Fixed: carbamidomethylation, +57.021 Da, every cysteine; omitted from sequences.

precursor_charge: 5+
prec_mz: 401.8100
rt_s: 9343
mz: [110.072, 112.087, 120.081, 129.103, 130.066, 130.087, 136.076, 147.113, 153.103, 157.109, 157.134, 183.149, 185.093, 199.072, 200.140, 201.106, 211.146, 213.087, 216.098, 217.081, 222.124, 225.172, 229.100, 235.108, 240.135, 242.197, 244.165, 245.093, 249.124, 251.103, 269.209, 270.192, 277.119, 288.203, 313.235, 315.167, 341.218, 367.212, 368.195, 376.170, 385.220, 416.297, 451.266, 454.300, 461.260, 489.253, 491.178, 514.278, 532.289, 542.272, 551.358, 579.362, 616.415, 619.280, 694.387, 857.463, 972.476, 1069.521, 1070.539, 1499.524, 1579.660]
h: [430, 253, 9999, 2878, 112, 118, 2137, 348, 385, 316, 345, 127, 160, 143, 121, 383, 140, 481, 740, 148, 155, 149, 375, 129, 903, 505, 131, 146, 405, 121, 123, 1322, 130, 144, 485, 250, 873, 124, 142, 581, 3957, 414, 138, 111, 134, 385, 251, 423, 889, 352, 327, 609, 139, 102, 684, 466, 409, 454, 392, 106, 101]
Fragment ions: 112.087 immonium R-NH3, 120.081 immonium F, 129.103 y1-H2O, 130.087 y1-NH3, 136.076 immonium Y, 147.113 y1, 185.093 PD-CO internal, 200.140 y3-NH3^2, 213.087 PD internal, 242.197 a2, 249.124 FE-CO internal, 270.192 b2, 277.119 FE internal, 367.212 b3-H2O, 368.195 b3-NH3, 385.220 b3, 416.297 y3, 491.178 PDYD internal, 514.278 b4-H2O, 532.289 b4, 579.362 y4, 694.387 y5, 857.463 y6, 972.476 y7, 1069.521 y8
Proposed peptide: RLDFFEKPDYDYLRK
Conf.: 99%
Mods: none
Monoisotopic mass: 2004.0105 Da
Backbone bonds with an ion: 10 of 14
Precursor neutral mass: 2004.014 Da
Residues the ladder does not order: R1-L2, F5-K7, L13-R14

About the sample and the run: The sample was sourced from Homo sapiens. Sample details: strain: HEK293T; material: cells; method: Q Exactive, data-dependent MS/MS. Digestion: trypsin. Fragmentation by HCD.